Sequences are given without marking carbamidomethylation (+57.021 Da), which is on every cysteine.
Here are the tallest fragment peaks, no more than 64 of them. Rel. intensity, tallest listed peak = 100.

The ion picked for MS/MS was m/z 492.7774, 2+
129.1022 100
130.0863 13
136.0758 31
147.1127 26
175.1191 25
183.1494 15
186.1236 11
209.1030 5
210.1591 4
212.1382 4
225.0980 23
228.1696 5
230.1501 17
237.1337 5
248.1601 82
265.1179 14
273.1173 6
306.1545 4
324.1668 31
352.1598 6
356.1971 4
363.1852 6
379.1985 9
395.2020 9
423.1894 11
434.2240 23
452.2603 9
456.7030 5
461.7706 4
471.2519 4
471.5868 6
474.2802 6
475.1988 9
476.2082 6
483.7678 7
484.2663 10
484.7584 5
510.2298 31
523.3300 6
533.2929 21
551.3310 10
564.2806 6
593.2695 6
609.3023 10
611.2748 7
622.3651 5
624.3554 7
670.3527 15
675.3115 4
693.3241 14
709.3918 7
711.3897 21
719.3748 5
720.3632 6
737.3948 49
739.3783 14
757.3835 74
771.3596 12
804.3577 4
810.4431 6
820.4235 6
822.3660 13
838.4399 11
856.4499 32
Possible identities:
1. KVSHVADTK [99%]
Mass error: +0.3 ppm
Matched intensity: 67%
Bond coverage: 8 of 8
Stretches of unproven order: none
Fragment matches:
y1-H2O+: 129.1022
y2+: 248.1601
y7+: 757.3835
b7+: 737.3948
y8+: 856.4499
VSH internal: 324.1668
y1+: 147.1127
SH internal: 225.0980
y4+: 434.2240
y5+: 533.2929
y2-H2O+: 230.1501
y6+: 670.3527
y7-H2O+: 739.3783
y1-NH3+: 130.0863
b8+: 838.4399
prec-NH3++: 484.2663
b5+: 551.3310
b4+: 452.2603
SHVA internal: 395.2020
y7++: 379.1985
prec-H2O++: 483.7678
b7-NH3+: 720.3632
y3+: 363.1852
a8+: 810.4431
b8-H2O+: 820.4235
HV internal: 237.1337
b7-H2O+: 719.3748
b6+: 622.3651
y4-NH3++: 209.1030
b2+: 228.1696
b2-H2O+: 210.1591
VSH-H2O internal: 306.1545

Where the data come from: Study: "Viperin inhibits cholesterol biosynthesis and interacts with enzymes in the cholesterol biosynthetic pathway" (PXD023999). The sample was prepared from Homo sapiens. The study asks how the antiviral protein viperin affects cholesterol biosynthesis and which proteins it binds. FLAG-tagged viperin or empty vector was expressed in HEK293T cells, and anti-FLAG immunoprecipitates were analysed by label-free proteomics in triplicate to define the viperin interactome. Recorded for this sample: strain: HEK293T; material: cells; genotype: 3x-FLAG empty vector; treatment: anti-FLAG pull-down; extract: anti-FLAG immunoprecipitation. Proteins were digested with trypsin. MS instrument: Orbitrap Fusion | fragmentation: HCD.